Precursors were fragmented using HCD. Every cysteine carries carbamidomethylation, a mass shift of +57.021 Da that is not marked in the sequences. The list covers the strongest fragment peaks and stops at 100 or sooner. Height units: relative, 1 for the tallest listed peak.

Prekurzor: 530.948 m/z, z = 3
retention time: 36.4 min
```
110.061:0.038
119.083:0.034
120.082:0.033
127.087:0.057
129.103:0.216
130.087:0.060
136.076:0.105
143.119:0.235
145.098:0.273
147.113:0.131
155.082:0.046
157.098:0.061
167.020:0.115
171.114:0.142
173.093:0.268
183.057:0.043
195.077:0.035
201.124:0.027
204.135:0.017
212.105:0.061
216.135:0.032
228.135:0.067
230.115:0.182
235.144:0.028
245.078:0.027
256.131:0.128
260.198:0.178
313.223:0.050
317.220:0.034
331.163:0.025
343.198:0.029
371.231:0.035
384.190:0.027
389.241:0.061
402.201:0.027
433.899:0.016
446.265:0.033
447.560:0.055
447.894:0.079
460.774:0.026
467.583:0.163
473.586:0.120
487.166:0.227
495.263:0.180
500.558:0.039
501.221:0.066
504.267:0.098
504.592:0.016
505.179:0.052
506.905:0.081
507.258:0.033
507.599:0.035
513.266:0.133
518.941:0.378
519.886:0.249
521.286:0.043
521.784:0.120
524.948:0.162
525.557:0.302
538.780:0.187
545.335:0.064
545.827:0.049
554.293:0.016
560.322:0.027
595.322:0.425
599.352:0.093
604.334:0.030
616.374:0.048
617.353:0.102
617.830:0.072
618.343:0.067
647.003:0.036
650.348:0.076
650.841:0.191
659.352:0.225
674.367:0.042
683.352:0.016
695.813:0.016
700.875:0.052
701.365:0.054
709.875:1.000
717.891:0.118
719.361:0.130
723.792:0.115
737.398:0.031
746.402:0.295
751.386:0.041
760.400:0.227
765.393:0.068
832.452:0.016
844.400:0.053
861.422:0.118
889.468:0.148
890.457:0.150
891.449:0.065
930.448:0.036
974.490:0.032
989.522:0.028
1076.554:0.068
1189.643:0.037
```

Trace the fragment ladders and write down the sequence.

With m/z 530.948 and charge 3+, the precursor has a neutral mass of 1589.822 Da.

y-ion ladder, read starting at the C-terminus, from H2O plus a proton (19.018):
y1 147.113: +128.095 = K
y2 260.198: +113.085 = L/I
y3 389.241: +129.043 = E
y4 504.267: +115.026 = D
y5 617.353: +113.086 = L/I
y6 746.402: +129.049 = E
y7 861.422: +115.020 = D
y8 989.522: +128.100 = K
y9 1076.554: +87.032 = S
y10 1189.643: +113.089 = L/I
Subtracting the last y ion from MH+: 401.19 = an unread stretch

b ladder as read from the N-terminus, with a proton (1.007) as the base:
b2 173.093: +172.086 = a gap that fits A + T (order open)
b4 402.201: +229.108 = a gap that fits Q + T (order open)
b? 974.490: +572.289 = an unread stretch

So far the sequence reads {172.086}{229.108}LSKDELDELK, with masses in place of the unread parts. L is written for L/I.

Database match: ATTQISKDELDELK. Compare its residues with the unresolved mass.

The gap of 172.086 is AT, calculated 172.085.
The gap of 229.108 is TQ, calculated 229.106.
Whole peptide: calculated 1589.815 Da, measured 1589.822.

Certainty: secure, 99%
Annotated peaks: 129.103 y1-H2O, 130.087 y1-NH3, 145.098 a2, 147.113 y1, 155.082 b2-H2O, 173.093 b2, 201.124 int(IS), 212.105 int(TQ-H2O), 216.135 int(SK), 230.115 int(TQ), 245.078 int(DE), 256.131 b3-H2O, 260.198 y2, 331.163 int(TTQ), 343.198 int(TQI), 371.231 y3-H2O, 384.190 b4-H2O, 389.241 y3, 402.201 b4, 473.586 y12(3+), 495.263 y8(2+), 504.267 y4, 524.948 p-H2O(3+), 538.780 y9(2+), 595.322 y10(2+), 617.353 y5, 650.348 y11-H2O(2+), 650.841 y11-NH3(2+), 659.352 y11(2+), 700.875 y12-H2O(2+), 701.365 y12-NH3(2+), 709.875 y12(2+), 746.402 y6, 760.400 y13(2+), 844.400 y7-NH3, 861.422 y7, 974.490 b9, 989.522 y8, 1076.554 y9, 1189.643 y10